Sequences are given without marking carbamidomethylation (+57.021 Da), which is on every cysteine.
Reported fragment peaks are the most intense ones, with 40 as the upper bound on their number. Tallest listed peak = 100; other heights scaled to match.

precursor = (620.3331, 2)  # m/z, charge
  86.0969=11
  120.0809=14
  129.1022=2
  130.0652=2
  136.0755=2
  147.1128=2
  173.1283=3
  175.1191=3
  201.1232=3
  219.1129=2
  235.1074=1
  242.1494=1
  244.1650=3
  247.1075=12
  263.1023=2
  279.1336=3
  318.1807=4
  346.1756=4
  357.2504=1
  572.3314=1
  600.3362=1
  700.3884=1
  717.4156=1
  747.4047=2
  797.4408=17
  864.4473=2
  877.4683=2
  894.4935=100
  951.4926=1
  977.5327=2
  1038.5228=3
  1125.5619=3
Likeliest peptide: [Formyl]-AFVPPQHFIR [fair, 80%]
Neutral mass: 1238.652 Da
Identified fragments:
- 86.10: imm(L/I)
- 120.08: imm(F)
- 175.12: y1
- 219.11: a2
- 247.11: b2
- 318.18: a3
- 346.18: b3
- 572.33: y4
- 700.39: y5
- 797.44: y6
- 877.47: y7-17
- 894.49: y7

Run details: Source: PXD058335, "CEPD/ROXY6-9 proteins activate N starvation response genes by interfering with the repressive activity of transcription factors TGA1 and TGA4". Sampled organism(s): Arabidopsis thaliana. Experimental condition: strain: Col-0; material: root; treatment: biotin 150 µM, 1 h; extract: streptavidin pull-down of biotinylated proteins. The protease here was trypsin. Instrument of acquisition: Q Exactive HF. The software merged each recognised isotope cluster into one peak at charge 1.